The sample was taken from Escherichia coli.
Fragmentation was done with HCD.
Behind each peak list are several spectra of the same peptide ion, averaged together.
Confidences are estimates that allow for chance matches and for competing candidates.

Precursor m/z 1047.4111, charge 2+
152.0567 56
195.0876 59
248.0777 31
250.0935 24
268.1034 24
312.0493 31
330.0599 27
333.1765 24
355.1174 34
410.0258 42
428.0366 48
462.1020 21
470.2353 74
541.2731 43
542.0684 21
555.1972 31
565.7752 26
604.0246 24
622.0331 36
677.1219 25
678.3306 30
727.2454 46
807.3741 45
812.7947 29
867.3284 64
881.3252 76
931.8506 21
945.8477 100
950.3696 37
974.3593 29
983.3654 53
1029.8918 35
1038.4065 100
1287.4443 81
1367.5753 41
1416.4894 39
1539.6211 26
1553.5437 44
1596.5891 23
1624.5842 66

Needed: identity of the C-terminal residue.
Lysine, symbol K.

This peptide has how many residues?
Its length is 18 residues.

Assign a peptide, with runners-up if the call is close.
- GHC(cam)AEGDC(cam)REDEHAHEGK, 99%

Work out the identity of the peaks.
195.0876: b(2)+
333.1765: y(3)+
355.1174: b(3)+
470.2353: y(4)+
541.2731: y(5)+
555.1972: b(5)+
678.3306: y(6)+
727.2454: b(7)+
807.3741: y(7)+
812.7947: b(14)++
881.3252: b(15)++
945.8477: b(16)++
950.3696: y(16)++
974.3593: b(17)++
1038.4065: p-H2O++
1287.4443: b(11)+
1367.5753: y(11)+
1416.4894: b(12)+
1539.6211: y(13)+
1553.5437: b(13)+
1596.5891: a(14)+
1624.5842: b(14)+

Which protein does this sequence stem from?
Ferric uptake regulation protein (fur, P0A9A9), residues 131 to 148.

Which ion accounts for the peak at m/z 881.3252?
The peak at m/z 881.3252 is the ion b(15)++, which here means the first 15 residues (GHCAEGDCREDEHAH), charge 2+.